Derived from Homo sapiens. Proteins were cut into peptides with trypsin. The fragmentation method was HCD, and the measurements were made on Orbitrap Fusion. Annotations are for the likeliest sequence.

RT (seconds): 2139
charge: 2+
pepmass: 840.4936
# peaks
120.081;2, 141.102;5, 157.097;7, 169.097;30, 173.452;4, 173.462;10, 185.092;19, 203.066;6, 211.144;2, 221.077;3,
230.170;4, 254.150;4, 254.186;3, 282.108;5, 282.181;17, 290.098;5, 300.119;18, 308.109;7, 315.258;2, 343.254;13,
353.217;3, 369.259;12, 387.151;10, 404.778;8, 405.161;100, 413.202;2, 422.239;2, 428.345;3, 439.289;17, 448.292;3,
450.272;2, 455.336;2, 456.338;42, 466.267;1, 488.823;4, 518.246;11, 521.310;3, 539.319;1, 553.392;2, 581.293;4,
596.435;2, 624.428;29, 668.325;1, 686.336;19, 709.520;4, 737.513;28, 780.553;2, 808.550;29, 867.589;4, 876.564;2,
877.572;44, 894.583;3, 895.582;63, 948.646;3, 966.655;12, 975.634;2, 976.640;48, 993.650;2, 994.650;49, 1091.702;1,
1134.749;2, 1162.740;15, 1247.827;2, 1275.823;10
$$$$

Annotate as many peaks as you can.
221.077 → y2
308.109 → y3
405.161 → y4
518.246 → y5
686.336 → y7
343.254 → b1
456.338 → b2
553.392 → b3
624.428 → b4
737.513 → b5
808.550 → b6
895.582 → b7
994.650 → b8
1091.702 → b9
1162.740 → b10
1275.823 → b11
203.066 → y2-H2O
290.098 → y3-H2O
387.151 → y4-H2O
668.325 → y7-H2O
877.572 → b7-H2O
976.640 → b8-H2O
315.258 → a1
428.345 → a2
596.435 → a4
709.520 → a5
780.553 → a6
867.589 → a7
966.655 → a8
1134.749 → a10
1247.827 → a11
141.102 → internal-PA-CO
157.097 → internal-PS-CO
169.097 → internal-PA
185.092 → internal-PS
211.144 → internal-LP
282.108 → internal-PSD-H2O
282.181 → internal-LPA
300.119 → internal-PSD
353.217 → internal-PALA
413.202 → internal-LPSD
466.267 → internal-PALPS
539.319 → internal-PALASV
581.293 → internal-PALPSD
230.170 → whole tag

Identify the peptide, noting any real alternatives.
{"[TMT6plex]-LLPALASVPALPSDS": 0.99}

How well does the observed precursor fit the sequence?
Error in ppm: +1.1 (calculated m/z 840.4927).